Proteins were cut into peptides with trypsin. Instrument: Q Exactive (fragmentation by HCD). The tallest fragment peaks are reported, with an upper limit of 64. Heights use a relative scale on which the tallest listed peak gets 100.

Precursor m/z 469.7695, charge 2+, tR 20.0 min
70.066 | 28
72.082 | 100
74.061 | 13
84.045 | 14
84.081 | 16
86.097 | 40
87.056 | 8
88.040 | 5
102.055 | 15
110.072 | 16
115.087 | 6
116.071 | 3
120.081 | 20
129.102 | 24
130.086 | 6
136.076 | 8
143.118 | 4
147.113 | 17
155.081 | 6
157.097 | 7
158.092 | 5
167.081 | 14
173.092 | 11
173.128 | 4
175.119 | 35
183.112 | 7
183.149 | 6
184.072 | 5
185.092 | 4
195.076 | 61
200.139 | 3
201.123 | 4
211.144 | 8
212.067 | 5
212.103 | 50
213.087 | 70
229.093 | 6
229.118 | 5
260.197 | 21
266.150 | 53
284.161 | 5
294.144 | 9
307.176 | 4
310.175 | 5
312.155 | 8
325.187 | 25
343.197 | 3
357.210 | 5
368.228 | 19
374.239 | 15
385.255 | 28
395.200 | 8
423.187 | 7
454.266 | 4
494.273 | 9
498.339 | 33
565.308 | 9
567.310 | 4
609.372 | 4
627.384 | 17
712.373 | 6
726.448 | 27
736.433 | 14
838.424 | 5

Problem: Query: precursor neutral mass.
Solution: Evaluating 2 × (m/z − 1.00728) gives 937.524 Da.

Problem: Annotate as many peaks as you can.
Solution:
immonium P 70.066
immonium L/I 86.097
a1 88.040
y1-NH3 158.092
y1 175.119
a2 185.092
b2-H2O 195.076
b2 213.087
y3-NH3 368.228
y3 385.255
b4-H2O 423.187
y4 498.339
y6 726.448

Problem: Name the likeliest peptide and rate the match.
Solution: DPLDLPLR
Posterior probability: 95%
Alternative assignments: -

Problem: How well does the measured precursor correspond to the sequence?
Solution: m/z (calc) = 469.7689; error = +1.2 ppm.

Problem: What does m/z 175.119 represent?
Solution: Peak at m/z 175.119, assigned y1: the last residue (R), charge 1+.

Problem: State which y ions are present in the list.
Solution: y1, y3, y4 and y6.

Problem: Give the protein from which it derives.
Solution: Superkiller complex protein 2 (SKIC2, Q15477), residues 13 to 20.